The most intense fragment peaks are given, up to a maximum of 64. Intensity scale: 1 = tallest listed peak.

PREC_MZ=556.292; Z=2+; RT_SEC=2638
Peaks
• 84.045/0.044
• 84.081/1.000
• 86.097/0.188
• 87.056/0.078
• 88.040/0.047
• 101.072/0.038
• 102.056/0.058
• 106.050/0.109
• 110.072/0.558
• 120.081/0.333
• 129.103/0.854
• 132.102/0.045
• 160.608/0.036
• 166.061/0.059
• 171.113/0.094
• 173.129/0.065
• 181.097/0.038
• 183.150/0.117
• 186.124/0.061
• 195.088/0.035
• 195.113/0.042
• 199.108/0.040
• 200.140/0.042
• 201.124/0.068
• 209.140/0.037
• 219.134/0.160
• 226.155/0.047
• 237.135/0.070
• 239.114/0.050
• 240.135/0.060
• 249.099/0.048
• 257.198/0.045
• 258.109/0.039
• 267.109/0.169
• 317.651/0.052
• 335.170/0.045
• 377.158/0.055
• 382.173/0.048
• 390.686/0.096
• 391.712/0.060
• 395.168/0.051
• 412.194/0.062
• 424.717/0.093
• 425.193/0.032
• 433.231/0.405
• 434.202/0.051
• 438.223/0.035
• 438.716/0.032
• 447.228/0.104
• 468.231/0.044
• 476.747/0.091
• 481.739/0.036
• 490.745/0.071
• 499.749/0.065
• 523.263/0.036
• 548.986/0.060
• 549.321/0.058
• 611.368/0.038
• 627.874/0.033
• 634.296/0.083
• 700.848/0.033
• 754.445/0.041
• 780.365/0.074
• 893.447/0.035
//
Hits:
1) HEQKEQISL (confidence 0.99)
Mods: none
Bonds covered: 6 of 8
Source protein: Serine/threonine-protein phosphatase 2A regulatory subunit B'' subunit beta (PPP2R3B, Q9Y5P8)
Position in protein: 480-488
Observed mass: 1110.569 Da
Stretches of unproven order: H1-E2, E5-Q6
Fragment matches: 84.05 = immonium E-H2O, 84.08 = immonium K-NH3, 86.10 = immonium L/I, 101.07 = immonium Q, 102.06 = immonium E, 110.07 = immonium H, 132.10 = y1, 201.12 = y2-H2O, 219.13 = y2, 239.11 = a2, 249.10 = b2-H2O, 267.11 = b2, 317.65 = b5-H2O^2, 377.16 = b3-H2O, 382.17 = b6-NH3^2, 390.69 = b6^2, 395.17 = b3, 438.22 = b7-H2O^2, 438.72 = b7-NH3^2, 447.23 = b7^2, 481.74 = b8-H2O^2, 490.75 = b8^2, 523.26 = b4, 634.30 = b5-H2O, 780.37 = b6, 893.45 = b7

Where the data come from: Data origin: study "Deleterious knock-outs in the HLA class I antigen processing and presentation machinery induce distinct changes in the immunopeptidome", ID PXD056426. Biological source: Homo sapiens. Sample details: strain: HAP1; material: cultured cells; extract: HLA class I immunopeptides (W6/32 immunoprecipitation). The samples were not digested with a protease. Setup: Q Exactive HF, HCD.